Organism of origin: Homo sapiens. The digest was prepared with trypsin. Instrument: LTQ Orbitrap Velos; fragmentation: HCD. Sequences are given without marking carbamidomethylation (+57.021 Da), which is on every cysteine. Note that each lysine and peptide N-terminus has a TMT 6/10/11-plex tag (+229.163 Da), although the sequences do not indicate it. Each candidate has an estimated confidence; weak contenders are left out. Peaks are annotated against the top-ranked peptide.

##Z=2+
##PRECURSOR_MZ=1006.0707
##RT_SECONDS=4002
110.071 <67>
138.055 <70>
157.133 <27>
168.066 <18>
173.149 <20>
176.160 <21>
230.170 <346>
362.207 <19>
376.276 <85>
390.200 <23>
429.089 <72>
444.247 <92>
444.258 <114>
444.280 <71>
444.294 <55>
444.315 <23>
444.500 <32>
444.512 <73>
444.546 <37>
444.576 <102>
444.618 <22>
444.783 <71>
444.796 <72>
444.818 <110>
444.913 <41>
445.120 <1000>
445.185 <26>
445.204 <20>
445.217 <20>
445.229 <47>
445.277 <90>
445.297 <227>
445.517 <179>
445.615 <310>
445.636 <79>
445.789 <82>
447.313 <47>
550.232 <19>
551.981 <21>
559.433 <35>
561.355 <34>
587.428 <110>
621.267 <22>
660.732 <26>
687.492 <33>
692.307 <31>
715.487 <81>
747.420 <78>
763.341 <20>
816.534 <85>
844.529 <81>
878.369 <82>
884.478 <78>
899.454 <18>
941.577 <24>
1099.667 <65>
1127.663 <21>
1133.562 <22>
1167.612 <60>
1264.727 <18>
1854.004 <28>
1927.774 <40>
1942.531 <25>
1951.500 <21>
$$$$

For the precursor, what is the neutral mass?
Computed: 2010.127 Da. Method: (m/z − 1.00728) × 2.

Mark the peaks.
376.276 is y1+ +K | 447.313 is y2+ +A | 561.355 is y3+ +N | 747.420 is y5+ +GE | 884.478 is y6+ +H | 1167.612 is y8+ +PW | 587.428 is b1+ +K | 715.487 is b2+ +Q | 844.529 is b3+ +E | 941.577 is b4+ +P | 1127.663 is b5+ +W | 1264.727 is b6+ +H | 559.433 is a1+ | 687.492 is a2+ | 816.534 is a3+ | 1099.667 is a5+ | 110.071 is imm H | 230.170 is tag ion

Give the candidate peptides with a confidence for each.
{"KQEPWHGENAK": "99%"}

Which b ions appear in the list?
b1, b2, b3, b4, b5 and b6.